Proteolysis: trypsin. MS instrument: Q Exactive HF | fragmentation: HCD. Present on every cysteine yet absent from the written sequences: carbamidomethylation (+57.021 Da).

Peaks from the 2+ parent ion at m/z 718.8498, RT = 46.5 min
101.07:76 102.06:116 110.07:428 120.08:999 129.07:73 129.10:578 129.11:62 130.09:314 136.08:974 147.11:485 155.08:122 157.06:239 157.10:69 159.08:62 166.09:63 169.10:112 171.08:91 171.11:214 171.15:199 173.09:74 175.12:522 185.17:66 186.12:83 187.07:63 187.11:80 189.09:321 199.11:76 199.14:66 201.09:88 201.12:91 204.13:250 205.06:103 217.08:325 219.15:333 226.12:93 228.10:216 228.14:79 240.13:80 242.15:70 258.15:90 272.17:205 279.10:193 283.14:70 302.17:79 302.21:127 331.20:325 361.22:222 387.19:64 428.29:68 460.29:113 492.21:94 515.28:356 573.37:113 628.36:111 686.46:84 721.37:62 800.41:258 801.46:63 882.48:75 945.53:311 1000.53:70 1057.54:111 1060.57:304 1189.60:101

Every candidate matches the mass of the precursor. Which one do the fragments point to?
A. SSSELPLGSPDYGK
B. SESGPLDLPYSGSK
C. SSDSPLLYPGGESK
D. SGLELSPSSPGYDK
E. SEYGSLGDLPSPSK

It's E: SEYGSLGDLPSPSK. Matched b and y ion counts: 2 for A, 2 for B, 2 for C, 3 for D and 8 for E.

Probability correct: 99%
Peak assignments: immonium Y at 136.08, y1-18 at 129.10, y1 at 147.11, y5 at 515.28, b2 at 217.08, y3 at 331.20, a2 at 189.09, y1-17 at 130.09, y8 at 800.41, immonium E at 102.06, y11 at 1057.54, y6 at 628.36, int. GSL at 258.15, int. GSL-18 at 240.13, y10 at 1000.53